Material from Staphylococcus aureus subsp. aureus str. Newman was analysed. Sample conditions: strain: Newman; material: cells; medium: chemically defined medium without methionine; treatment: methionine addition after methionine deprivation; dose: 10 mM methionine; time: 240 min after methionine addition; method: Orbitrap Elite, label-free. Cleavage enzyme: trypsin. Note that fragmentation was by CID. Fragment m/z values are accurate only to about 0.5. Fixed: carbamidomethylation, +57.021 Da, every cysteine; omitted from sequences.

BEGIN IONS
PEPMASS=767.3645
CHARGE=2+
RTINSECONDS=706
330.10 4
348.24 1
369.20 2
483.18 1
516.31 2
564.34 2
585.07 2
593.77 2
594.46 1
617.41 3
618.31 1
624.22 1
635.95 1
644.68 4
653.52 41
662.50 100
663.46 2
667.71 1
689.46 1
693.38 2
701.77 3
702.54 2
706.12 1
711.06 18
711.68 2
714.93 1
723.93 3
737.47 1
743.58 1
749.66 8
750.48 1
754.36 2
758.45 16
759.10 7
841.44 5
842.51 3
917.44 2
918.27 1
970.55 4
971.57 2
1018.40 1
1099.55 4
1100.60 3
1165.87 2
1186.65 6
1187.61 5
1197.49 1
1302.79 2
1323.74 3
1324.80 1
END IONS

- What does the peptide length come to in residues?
  Its length is 13 residues.

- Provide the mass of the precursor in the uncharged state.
  The m/z less the proton mass (1.00728), all multiplied by 2, is 1532.714 Da.

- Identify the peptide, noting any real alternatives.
  LPHSEESHTFHGR
Confidence: 0.99
Other contenders: none close

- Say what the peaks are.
  330.10 b3-H2O, 516.31 y4, 593.77 y10(2+), 617.41 y5, 618.31 y5+i, 653.52 y11-H2O(2+), 662.50 y11(2+), 693.38 b6, 711.06 y12(2+), 754.36 y6, 758.45 precursor-H2O(2+), 841.44 y7, 842.51 y7+i, 917.44 b8, 918.27 b8+i, 970.55 y8, 971.57 y8+i, 1099.55 y9, 1100.60 y9+i, 1186.65 y10, 1187.61 y10+i, 1323.74 y11, 1324.80 y11+i

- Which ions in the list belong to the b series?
  b6 and b8.

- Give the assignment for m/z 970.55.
  For m/z 970.55, the assignment is y8: the last 8 residues (ESHTFHGR), charge 1+.

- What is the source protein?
  Uncharacterized protein (NWMN_2584, A0A0H3KAS3), residues 121 to 133.